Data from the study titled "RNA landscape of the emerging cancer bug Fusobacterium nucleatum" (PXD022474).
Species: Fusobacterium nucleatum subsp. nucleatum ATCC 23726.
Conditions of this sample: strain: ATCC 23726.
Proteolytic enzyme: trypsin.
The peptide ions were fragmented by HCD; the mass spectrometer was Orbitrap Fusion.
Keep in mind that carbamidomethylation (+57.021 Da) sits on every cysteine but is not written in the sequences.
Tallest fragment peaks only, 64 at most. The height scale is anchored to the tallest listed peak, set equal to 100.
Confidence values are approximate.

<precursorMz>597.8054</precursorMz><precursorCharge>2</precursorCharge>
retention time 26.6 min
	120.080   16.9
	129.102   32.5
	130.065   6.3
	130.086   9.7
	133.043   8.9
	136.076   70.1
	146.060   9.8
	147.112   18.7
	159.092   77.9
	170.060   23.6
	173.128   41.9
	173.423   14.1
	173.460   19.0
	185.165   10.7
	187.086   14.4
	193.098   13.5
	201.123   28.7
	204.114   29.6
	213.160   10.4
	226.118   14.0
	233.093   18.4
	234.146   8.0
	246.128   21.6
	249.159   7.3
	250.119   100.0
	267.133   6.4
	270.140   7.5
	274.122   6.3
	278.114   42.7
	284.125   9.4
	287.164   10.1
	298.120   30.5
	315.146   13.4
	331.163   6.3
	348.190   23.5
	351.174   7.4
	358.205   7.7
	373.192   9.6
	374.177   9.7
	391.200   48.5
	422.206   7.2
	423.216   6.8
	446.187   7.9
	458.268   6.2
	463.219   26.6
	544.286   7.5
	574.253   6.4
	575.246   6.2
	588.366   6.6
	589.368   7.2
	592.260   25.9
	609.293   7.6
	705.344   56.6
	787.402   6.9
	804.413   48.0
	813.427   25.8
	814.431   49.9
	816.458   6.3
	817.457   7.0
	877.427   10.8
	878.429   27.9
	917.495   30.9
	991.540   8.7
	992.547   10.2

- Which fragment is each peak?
  147.112: y_1 +K, 234.146: y_2 +S, 348.190: y_3 +N, 463.219: y_4 +D, 592.260: y_5 +E, 705.344: y_6 +L, 804.413: y_7 +V, 917.495: y_8 +L, 278.114: b_2 +NY, 391.200: b_3 +L, 129.102: y_1-18, 130.086: y_1-17, 331.163: y_3-17, 446.187: y_4-17, 574.253: y_5-18, 373.192: b_3-18, 374.177: b_3-17, 250.119: a_2, 185.165: int. LV-28, 213.160: int. LV, 136.076: imm. Y

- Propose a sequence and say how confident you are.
  NYLVLEDNSK - firm

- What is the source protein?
  N-acetyltransferase domain-containing protein (HMPREF0397_0176, D5RAE1), residues 41 to 50.